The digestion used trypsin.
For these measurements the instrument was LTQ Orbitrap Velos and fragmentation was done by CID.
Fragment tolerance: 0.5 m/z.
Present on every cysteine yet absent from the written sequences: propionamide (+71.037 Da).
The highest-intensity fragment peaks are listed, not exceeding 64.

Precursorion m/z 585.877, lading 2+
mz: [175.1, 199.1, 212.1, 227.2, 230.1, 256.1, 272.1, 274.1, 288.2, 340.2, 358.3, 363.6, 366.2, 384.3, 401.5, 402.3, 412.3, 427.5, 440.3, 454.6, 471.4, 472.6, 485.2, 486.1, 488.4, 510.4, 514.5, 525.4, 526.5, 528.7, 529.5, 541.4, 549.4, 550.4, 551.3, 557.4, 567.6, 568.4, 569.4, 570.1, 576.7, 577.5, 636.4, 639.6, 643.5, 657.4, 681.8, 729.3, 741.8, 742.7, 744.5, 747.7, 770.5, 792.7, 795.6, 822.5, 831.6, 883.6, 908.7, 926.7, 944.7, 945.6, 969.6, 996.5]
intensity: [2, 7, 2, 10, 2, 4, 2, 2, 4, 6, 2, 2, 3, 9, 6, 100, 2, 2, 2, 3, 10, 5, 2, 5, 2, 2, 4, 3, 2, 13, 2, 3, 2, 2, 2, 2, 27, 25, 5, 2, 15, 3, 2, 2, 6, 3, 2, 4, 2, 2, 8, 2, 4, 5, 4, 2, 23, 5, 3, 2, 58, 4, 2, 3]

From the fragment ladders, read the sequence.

A neutral mass of 1169.739 Da follows from the precursor at m/z 585.877 with charge 2+.

y series from the C-terminal end, starting value H2O + H+ (19.018):
y2 288.2: +269.2 = maybe L/I + R; order not shown
y3 401.5: +113.3 = L/I
y4 514.5: +113.0 = L/I
y5 643.5: +129.0 = E
y6 744.5: +101.0 = T
y7 831.6: +87.1 = S
y8 944.7: +113.1 = L/I
Gap from the last y ion to MH+: 226.0 = maybe E + P, or L/I + L/I; order not shown

b series read N-terminus first; origin at a proton (1.007):
b2 227.2: +226.2 = maybe E + P, or L/I + L/I; order not shown
b3 340.2: +113.0 = L/I
b4 427.5: +87.3 = S
b6 657.4: +229.9 = maybe D + D, or E + T, or M + V; order not shown
b7 770.5: +113.1 = L/I
b8 883.6: +113.1 = L/I
From the last b ion up to MH+ less water: 269.1 = maybe L/I + R; order not shown

Result: <226.2>LSTELL<269.2>, incomplete where a mass is shown. Read L as L or I.

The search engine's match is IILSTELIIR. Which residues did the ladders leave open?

II accounts for the 226.2 gap (calc. 226.168).
IR accounts for the 269.2 gap (calc. 269.185).
Its calculated mass is 1169.738 Da, and the precursor gives 1169.739.

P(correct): 99%
Interpreted peaks: 227.2 (b2) | 288.2 (y2) | 340.2 (b3) | 384.3 (y3-NH3) | 401.5 (y3) | 427.5 (b4) | 510.4 (b5-H2O) | 514.5 (y4) | 576.7 (parent-H2O(2+)) | 643.5 (y5) | 657.4 (b6) | 744.5 (y6) | 770.5 (b7) | 831.6 (y7) | 883.6 (b8) | 926.7 (y8-H2O) | 944.7 (y8) | 945.6 (y8 iso1)